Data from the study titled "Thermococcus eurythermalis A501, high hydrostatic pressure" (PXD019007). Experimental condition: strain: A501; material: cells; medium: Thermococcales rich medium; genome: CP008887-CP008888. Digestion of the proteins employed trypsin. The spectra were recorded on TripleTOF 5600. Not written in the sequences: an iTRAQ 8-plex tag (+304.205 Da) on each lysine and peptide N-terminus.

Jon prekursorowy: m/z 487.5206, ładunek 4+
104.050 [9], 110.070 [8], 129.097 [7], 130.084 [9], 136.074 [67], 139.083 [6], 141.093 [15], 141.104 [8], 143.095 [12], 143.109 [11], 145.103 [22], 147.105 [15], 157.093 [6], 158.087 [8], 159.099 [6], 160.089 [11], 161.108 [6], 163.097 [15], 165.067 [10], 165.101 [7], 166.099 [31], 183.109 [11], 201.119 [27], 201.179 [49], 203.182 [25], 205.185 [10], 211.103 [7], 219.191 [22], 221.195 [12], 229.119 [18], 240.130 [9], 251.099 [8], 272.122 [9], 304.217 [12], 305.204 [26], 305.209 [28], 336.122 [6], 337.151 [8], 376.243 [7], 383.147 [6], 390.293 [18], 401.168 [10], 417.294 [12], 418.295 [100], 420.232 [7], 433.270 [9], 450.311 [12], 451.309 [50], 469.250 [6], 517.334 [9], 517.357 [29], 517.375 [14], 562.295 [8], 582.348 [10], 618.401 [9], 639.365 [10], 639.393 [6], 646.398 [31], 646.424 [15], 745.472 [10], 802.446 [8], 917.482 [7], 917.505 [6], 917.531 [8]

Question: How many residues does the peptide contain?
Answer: 12 amino acid residues.

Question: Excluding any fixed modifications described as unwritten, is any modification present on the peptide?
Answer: No reportable modification.

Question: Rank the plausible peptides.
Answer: {"LVEVGDIDYGMK": 0.99}

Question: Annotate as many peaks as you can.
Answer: b1 (418.295) | imm Y (136.074) | y1 (451.309) | b3 (646.398) | b2 (517.357) | tag ion (305.209) | a1 (390.293) | EVGD internal (401.168) | y3 (639.365) | y2 (582.348) | b4 (745.472) | VGD internal (272.122) | imm M (104.050) | a3 (618.401) | b6 (917.531) | y4 (802.446) | y5 (917.482)